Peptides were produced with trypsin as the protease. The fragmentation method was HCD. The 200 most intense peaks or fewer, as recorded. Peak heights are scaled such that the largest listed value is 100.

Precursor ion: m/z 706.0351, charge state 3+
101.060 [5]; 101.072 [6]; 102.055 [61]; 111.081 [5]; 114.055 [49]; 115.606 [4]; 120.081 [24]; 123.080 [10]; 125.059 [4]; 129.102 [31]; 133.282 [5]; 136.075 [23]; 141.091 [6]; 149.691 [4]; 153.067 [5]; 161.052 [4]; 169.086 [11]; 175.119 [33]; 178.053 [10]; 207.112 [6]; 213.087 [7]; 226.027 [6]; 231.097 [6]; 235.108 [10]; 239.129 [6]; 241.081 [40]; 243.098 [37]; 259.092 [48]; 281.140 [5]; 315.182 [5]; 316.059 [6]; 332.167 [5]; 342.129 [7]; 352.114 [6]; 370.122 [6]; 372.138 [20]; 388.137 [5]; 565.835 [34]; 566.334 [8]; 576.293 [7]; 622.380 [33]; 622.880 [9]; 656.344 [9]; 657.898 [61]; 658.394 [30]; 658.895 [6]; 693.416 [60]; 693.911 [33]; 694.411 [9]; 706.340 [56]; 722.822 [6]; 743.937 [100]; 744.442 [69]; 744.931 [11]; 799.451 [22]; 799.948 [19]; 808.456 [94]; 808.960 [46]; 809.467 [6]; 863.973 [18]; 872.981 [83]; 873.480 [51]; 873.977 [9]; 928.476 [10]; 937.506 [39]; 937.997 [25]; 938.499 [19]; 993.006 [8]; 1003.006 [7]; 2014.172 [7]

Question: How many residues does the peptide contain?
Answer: Peptide length = 18 residues.

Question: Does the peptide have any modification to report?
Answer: Yes, report acetylation on the N-terminus.

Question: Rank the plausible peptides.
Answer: [+42.0106]-AEEEETAALTEKVIRTQR, confident

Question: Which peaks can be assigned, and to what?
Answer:
m/z 101.072: imm(Q)
m/z 102.055: imm(E)
m/z 114.055: b1
m/z 175.119: y1
m/z 213.087: int ET-18
m/z 231.097: int ET
m/z 241.081: int EE-18
m/z 243.098: b2
m/z 259.092: int EE
m/z 370.122: int EEE-18
m/z 372.138: b3
m/z 388.137: int EEE
m/z 565.835: y9(2+)
m/z 566.334: y9(2+) M+1
m/z 622.380: y10(2+)
m/z 622.880: y10(2+) M+1
m/z 657.898: y11(2+)
m/z 658.394: y11(2+) M+1
m/z 658.895: y11(2+) M+2
m/z 693.416: y12(2+)
m/z 693.911: y12(2+) M+1
m/z 694.411: y12(2+) M+2
m/z 743.937: y13(2+)
m/z 744.442: y13(2+) M+1
m/z 799.451: y14-18(2+)
m/z 799.948: y14-18(2+) M+1
m/z 808.456: y14(2+)
m/z 808.960: y14(2+) M+1
m/z 809.467: y14(2+) M+2
m/z 863.973: y15-18(2+)
m/z 872.981: y15(2+)
m/z 873.480: y15(2+) M+1
m/z 873.977: y15(2+) M+2
m/z 937.506: y16(2+)
m/z 993.006: y17-18(2+)

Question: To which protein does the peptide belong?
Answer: Adenylate kinase 7 (AK7, Q96M32), residues 2 to 19.

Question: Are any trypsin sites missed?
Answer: 2 in total, after K12 and R15.